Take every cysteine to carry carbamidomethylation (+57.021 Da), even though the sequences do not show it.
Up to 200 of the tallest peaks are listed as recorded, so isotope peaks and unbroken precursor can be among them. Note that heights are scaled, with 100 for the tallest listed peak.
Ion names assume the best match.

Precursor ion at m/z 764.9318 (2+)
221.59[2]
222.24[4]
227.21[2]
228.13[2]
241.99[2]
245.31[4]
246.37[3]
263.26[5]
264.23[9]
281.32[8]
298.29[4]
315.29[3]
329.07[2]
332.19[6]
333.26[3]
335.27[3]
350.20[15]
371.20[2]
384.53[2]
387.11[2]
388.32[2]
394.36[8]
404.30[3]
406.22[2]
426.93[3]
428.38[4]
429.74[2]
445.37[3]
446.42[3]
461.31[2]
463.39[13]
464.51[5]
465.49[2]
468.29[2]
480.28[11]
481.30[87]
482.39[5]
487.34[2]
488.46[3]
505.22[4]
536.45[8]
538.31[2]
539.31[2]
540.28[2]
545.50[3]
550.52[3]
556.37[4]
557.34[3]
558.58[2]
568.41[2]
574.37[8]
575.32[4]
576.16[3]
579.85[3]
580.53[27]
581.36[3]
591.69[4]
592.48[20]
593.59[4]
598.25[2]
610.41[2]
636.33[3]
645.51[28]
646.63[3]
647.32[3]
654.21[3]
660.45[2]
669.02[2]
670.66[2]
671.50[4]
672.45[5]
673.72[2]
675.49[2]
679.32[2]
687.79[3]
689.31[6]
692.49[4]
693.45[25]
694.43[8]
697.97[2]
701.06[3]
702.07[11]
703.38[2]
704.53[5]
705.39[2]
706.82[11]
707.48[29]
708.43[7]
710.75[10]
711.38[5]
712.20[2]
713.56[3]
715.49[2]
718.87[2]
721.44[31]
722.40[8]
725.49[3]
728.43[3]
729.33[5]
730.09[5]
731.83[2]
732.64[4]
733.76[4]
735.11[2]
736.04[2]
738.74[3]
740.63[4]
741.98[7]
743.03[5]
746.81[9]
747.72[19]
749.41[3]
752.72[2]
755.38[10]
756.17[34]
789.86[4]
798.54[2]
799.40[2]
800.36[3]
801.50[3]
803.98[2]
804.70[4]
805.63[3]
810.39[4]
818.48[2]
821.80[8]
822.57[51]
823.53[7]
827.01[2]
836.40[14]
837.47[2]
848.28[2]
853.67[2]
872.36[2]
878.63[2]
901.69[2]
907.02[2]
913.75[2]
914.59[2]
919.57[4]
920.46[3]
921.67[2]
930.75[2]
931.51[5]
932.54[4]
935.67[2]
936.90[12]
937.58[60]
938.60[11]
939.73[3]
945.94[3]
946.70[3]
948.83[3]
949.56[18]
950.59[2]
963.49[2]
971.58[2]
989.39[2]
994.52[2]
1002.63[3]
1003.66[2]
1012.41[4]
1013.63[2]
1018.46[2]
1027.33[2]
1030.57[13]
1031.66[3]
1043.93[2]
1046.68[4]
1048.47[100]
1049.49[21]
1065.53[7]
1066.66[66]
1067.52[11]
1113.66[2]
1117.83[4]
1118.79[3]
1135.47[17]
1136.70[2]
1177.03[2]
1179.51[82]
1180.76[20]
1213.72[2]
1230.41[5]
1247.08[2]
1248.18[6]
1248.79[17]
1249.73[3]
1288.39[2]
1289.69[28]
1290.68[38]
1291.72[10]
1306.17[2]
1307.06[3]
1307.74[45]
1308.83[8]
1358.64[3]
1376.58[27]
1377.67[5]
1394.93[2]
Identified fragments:
281.32  y2 +QK[Label:13C(6)]
394.36  y3 +L
481.30  y4 +S
580.53  y5 +V
693.45  y6 +L
822.57  y7 +E
937.58  y8 +D
1066.66  y9 +E
1179.51  y10 +L
1307.74  y11 +Q
721.44  y12^2 +K[Label:13C(6)]
222.24  b2 +SK[Label:13C(6)]
350.20  b3 +Q
463.39  b4 +L
592.48  b5 +E
707.48  b6 +D
836.40  b7 +E
949.56  b8 +L
1048.47  b9 +V
1135.47  b10 +S
1248.79  b11 +L
1376.58  b12 +Q
264.23  y2-17
675.49  y6-18
919.57  y8-18
1289.69  y11-18
1290.68  y11-17
645.51  y11-18^2
332.19  b3-18
445.37  b4-18
574.37  b5-18
818.48  b7-18
931.51  b8-18
1030.57  b9-18
756.17  precursor-18^2
464.51  b4 M+1
482.39  y4 M+1
581.36  y5 M+1
593.59  b5 M+1
694.43  y6 M+1
708.43  b6 M+1
823.53  y7 M+1
837.47  b7 M+1
938.60  y8 M+1
950.59  b8 M+1
1049.49  b9 M+1
1067.52  y9 M+1
1249.73  b11 M+1
1291.72  y11-17 M+1
1308.83  y11 M+1
1377.67  b12 M+1
Best match: SK[Label:13C(6)]QLEDELVSLQK[Label:13C(6)] (firm)
Mods: a heavy SILAC label on K2 and a heavy SILAC label on K13
Formula: C53[13C]12H113N17O24
Theoretical neutral mass: 1527.8547 Da
Explained intensity: 67%
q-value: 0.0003
Protein's organism: Mus musculus
Stretches of unproven order: none

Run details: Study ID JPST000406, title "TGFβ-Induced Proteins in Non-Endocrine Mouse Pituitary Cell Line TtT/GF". In terms of species, the sample is from Mus musculus. Recorded for this sample: strain: TtT/GF; material: cultured cells; silac mix: vehicle (light) and TGFβ (heavy); fraction: fraction 5. The enzyme used for digestion was trypsin. Instrument = LTQ Orbitrap. MS2 resolution: low (0.5 m/z tolerance).